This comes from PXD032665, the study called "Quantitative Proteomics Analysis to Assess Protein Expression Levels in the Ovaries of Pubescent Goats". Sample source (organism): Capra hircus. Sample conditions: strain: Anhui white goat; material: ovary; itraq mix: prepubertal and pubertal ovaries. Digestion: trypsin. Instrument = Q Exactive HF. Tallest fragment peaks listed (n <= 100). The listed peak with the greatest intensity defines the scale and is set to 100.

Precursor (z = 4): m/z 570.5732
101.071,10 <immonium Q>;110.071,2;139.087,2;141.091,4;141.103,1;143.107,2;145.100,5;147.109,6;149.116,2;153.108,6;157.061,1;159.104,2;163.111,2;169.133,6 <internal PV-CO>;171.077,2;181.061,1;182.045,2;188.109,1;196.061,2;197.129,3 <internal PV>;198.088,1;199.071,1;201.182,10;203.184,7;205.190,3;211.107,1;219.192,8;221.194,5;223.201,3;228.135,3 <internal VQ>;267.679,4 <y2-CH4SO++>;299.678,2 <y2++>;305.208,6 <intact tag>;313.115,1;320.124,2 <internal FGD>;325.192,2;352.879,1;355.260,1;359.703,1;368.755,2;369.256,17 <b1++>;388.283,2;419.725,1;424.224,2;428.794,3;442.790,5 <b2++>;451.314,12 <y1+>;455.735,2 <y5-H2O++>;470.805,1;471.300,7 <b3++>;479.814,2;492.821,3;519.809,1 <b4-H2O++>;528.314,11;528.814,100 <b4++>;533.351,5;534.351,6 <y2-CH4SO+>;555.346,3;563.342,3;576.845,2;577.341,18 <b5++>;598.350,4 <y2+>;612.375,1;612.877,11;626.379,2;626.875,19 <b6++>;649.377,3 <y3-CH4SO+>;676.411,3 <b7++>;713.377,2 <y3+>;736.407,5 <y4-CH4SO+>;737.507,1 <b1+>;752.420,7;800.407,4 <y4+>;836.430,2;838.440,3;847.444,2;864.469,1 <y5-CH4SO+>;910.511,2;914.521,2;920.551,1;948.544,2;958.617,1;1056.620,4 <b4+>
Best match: [+304.2054]-K[+304.2054]FGDPVVQSDM[+15.9949]K[+304.2054] - 99%
Modifications: an iTRAQ 8-plex tag on the N-terminus, an iTRAQ 8-plex tag on K1, oxidation on M11 and an iTRAQ 8-plex tag on K12 | Chemical formula: C80[13C]21H167N24[15N]3O29S | Monoisotopic mass: 2278.2759 Da | Bond coverage: 11 of 11 | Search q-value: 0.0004 | Neutral mass: 2278.264 Da